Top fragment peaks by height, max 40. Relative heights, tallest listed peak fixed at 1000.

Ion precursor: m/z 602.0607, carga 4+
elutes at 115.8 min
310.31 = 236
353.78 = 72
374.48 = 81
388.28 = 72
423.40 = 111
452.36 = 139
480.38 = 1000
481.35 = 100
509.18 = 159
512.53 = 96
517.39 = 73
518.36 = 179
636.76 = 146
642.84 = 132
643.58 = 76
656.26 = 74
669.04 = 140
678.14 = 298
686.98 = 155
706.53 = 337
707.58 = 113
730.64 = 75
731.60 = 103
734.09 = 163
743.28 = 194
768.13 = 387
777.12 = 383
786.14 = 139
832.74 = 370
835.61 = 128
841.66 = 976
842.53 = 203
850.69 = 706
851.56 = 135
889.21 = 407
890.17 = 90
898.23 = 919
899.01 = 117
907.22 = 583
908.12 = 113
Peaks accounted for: y2 +YK 310.31; y3 +I 423.40; y4 +G 480.38; y6 +LL 706.53; y6^2 353.78; y7 +E 835.61; y9^2 +PT 517.39; y14^2 743.28; b9^2 518.36; b12^2 +HIS 686.98; b14^2 +PT 786.14; b15^2 +E 850.69; b16^2 +L 907.22; y14-18^2 734.09; b14-18^2 777.12; b15-18^2 841.66; b16-18^2 898.23; y4 iso1 481.35; y6 iso1 707.58
Candidate peptides: {"EGKYEWQGGHISPTELLGIYK": "near certain, 99%"}
Precursor error: +3.1 ppm
Intensity explained: 66%
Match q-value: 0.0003
Source protein: Enolase (eno, Q6MPQ2)
Residues: 251-271
Stretches of unproven order: E1-Q7, H10-S12, P13-T14, Y20-K21

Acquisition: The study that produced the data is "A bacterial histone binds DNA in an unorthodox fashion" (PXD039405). Recorded for this sample: organism: Bdellovibrio bacteriovorus; material: cells; extract: sucrose gradient top fraction (soluble cytosolic proteins); method: LTQ Orbitrap Velos, CID, 120 min stepped gradient. Proteins were proteolysed with trypsin. The method of fragmentation was CID. Low-resolution MS/MS; allow 0.5 m/z on fragment masses.